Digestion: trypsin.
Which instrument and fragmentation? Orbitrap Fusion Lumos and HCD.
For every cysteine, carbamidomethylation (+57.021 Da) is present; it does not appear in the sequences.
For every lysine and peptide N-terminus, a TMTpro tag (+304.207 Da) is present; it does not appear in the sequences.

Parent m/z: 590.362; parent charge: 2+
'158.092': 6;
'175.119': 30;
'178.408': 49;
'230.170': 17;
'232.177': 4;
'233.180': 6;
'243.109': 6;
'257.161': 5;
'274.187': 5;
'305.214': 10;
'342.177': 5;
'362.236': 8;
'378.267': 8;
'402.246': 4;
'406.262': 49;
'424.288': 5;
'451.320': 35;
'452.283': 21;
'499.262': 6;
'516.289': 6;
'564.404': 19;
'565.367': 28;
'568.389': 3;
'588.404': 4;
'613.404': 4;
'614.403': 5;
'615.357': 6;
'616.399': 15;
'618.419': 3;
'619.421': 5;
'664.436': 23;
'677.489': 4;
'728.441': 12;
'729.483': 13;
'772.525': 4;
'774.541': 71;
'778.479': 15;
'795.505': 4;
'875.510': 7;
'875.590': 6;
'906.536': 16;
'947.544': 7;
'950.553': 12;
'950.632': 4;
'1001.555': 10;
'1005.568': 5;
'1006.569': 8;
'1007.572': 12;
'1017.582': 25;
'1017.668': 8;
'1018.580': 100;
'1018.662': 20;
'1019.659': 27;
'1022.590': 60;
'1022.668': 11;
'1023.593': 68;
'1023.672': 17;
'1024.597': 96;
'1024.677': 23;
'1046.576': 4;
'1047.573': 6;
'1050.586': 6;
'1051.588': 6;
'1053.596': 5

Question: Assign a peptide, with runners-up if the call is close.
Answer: FIVNQVR (prob. 0.99)

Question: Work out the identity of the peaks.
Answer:
mz,ion
175.119,y1
565.367,b2
664.436,b3
452.283,b1
906.536,b5
778.479,b4
728.441,y6
305.214,intact tag
615.357,y5
499.262,y4-NH3
158.092,y1-NH3
516.289,y4
424.288,a1
257.161,y2-NH3
274.187,y2
402.246,y3

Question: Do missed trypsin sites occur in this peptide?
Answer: No missed sites.

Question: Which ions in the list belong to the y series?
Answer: y1, y2, y3, y4, y5 and y6.